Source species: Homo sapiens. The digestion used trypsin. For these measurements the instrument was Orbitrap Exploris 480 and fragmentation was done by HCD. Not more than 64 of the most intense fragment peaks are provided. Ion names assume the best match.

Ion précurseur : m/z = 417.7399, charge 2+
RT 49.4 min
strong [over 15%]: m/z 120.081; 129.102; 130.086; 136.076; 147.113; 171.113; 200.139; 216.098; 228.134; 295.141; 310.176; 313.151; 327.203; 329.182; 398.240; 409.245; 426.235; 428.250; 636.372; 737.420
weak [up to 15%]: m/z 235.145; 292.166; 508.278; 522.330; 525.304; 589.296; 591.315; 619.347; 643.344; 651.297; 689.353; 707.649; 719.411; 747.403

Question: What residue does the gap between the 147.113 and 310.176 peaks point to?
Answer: The gap comes to 163.063. The residue that fits is tyrosine (Y), residue mass 163.063.

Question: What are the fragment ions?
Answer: 147.113 y1, 310.176 y2, 409.245 y3, 522.330 y4, 636.372 y5, 737.420 y6, 313.151 b3, 426.235 b4, 525.304 b5, 129.102 y1-H2O, 130.086 y1-NH3, 292.166 y2-H2O, 619.347 y5-NH3, 719.411 y6-H2O, 295.141 b3-H2O, 508.278 b5-NH3, 171.113 a2, 398.240 a4, 200.139 int NI-CO, 216.098 int TN, 228.134 int NI, 327.203 int NIV, 329.182 int TNI, 428.250 int TNIV, 136.076 Imm-Y

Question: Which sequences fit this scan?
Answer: PTNIVYK, near certain